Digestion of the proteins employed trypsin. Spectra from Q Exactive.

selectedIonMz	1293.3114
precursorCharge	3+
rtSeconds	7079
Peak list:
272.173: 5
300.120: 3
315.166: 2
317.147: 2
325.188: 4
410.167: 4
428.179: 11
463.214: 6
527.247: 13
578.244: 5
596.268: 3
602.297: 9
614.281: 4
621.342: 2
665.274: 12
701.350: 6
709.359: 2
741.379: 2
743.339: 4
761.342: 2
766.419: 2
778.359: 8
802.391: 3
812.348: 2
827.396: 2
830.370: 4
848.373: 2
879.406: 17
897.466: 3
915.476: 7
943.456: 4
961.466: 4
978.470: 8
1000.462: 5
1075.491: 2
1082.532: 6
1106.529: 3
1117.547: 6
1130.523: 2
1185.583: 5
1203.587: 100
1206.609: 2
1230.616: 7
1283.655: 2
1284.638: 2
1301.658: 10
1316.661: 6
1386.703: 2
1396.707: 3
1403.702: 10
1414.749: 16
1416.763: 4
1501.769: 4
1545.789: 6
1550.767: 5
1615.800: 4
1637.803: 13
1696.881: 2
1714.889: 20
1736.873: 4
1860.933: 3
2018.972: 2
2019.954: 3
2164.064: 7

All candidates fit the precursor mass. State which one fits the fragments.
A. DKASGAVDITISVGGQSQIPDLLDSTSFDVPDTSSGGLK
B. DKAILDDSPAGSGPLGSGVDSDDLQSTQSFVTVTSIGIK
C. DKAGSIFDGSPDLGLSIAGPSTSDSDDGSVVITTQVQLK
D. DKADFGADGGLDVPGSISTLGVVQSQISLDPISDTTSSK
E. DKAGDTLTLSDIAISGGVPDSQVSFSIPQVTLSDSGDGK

DKAGDTLTLSDIAISGGVPDSQVSFSIPQVTLSDSGDGK, choice E. Matching b and y ions: 4 for A, 1 for B, 3 for C, 1 for D and 28 for E.

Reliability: 99%
Peak annotations:
mz,ion
300.120,internal PDS
315.166,b3
325.188,internal PQV
428.179,internal PDSQ
463.214,y5
527.247,internal PDSQV
578.244,y6
602.297,y12(2+)
614.281,internal PDSQVS
665.274,y7
701.350,b7
761.342,y8-NH3
778.359,y8
802.391,b8
879.406,y9
897.466,b9-H2O
915.476,b9
978.470,y10
1082.532,y21(2+)
1106.529,y11
1117.547,b11
1185.583,y12-H2O
1203.587,y12
1230.616,b12
1283.655,b13-H2O
1284.638,b13-NH3
1301.658,b13
1316.661,y13
1386.703,b28(2+)
1403.702,y14
1414.749,b14
1501.769,b15
1550.767,y15
1615.800,b17
1637.803,y16
1696.881,b18-H2O
1714.889,b18
1736.873,y17
2164.064,y21